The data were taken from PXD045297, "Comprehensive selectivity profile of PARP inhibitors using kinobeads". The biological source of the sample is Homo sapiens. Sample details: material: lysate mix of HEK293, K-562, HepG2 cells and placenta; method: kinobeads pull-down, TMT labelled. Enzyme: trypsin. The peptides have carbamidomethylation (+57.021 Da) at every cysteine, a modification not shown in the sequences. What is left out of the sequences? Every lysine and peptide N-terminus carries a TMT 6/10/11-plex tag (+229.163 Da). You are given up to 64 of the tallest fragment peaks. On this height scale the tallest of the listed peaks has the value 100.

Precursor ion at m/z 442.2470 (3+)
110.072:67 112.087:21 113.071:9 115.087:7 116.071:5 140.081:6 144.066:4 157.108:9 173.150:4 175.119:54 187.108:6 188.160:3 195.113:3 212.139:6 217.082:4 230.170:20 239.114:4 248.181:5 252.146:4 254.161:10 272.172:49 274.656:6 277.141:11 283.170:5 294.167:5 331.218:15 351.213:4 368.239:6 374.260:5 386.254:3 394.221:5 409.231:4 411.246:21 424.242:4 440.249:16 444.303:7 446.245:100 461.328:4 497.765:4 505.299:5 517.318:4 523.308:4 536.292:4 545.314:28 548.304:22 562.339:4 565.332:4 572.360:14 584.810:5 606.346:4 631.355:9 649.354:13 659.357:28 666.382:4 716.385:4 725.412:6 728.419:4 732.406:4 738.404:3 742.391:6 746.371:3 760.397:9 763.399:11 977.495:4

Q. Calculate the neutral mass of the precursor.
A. 1323.719 Da [(m/z − 1.00728) × 3].

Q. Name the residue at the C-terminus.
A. Arginine (R).

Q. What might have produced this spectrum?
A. TDVNTHRPR
Confidence: 0.99

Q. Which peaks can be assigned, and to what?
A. imm H (110.072) | imm R-NH3 (112.087) | y1-H2O+ (157.108) | y1+ (175.119) | cleaved tag (230.170) | TH internal (239.114) | y2-H2O+ (254.161) | y2+ (272.172) | y4-NH3++ (274.656) | y4++ (283.170) | HR internal (294.167) | b1+ (331.218) | y3-NH3+ (411.246) | y7++ (440.249) | b2+ (446.245) | y8++ (497.765) | a3+ (517.318) | b3+ (545.314) | y4-NH3+ (548.304) | y4+ (565.332) | y5-NH3+ (649.354) | b4+ (659.357) | y5+ (666.382) | a5+ (732.406) | b5-H2O+ (742.391) | b5+ (760.397) | y6-NH3+ (763.399) | y8-NH3+ (977.495)